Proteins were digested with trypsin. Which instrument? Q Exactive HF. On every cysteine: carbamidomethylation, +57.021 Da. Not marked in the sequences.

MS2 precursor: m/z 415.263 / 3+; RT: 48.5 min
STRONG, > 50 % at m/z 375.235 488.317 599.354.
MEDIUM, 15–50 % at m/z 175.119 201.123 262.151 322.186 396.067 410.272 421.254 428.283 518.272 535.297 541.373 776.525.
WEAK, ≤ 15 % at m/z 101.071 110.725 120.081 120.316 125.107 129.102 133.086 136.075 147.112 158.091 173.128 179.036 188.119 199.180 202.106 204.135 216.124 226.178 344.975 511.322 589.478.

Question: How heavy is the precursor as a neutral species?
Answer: 1242.767 Da, the result of (m/z minus 1.00728) times 3.

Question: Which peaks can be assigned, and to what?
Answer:
- y1 +R, 175.119
- y2 +S, 262.151
- y3 +L, 375.235
- y3(2+), 188.119
- y4 +I, 488.317
- b4, 428.283
- b5 +L, 541.373
- y1-NH3, 158.091
- y5-NH3, 599.354
- b4-H2O, 410.272
- int LS-CO, 173.128
- int LS, 201.123
- Q immonium, 101.071

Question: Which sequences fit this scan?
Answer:
1. KVLSLSQILSR: 99%

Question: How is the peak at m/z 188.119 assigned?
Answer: The ion observed at m/z 188.119 is y3(2+). It represents the last 3 residues (LSR), charge 2+.

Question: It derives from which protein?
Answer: Small ribosomal subunit protein bS18c (rps18, O20032), residues 24 to 34.

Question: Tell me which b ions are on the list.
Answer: b4 and b5.